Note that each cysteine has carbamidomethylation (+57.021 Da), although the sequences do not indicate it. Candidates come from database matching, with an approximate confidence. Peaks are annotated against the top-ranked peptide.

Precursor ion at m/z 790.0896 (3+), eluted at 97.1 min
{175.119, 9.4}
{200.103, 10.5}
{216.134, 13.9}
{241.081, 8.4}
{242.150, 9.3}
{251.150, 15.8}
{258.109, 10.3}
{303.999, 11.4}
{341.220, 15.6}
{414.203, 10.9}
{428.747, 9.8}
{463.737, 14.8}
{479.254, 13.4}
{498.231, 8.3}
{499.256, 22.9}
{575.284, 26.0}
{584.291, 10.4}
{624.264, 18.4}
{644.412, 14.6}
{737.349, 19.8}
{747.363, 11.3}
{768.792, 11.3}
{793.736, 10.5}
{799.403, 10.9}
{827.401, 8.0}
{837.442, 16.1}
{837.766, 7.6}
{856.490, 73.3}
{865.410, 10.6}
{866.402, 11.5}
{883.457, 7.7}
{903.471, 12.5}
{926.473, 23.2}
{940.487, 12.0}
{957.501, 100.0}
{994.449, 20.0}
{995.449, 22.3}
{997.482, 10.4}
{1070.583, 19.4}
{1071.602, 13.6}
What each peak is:
y(1) 175.119
y(6) 747.363
y(8) 957.501
y(8)++ 479.254
y(9) 1070.583
b(7) 827.401
b(7)++ 414.203
b(8) 926.473
b(8)++ 463.737
b(9)++ 499.256
b(11)-H2O++ 584.291
a(7) 799.403
internal AVA 242.150
Best hit: QDRDIQAVATSLLPLTEDNLR, probability 90%
PTMs: none
Elemental formula: C100H170N30O36
Precursor mass error: +3.2 ppm
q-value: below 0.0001
Protein's organism: Bos taurus

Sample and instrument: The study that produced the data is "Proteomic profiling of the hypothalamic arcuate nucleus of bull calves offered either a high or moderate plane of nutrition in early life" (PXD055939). The sample is from Bos taurus. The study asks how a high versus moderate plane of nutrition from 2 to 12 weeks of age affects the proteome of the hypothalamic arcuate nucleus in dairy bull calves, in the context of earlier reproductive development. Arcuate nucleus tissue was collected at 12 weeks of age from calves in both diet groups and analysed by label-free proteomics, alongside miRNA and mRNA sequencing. Enzyme: trypsin. Run on Q Exactive HF, fragmented with HCD.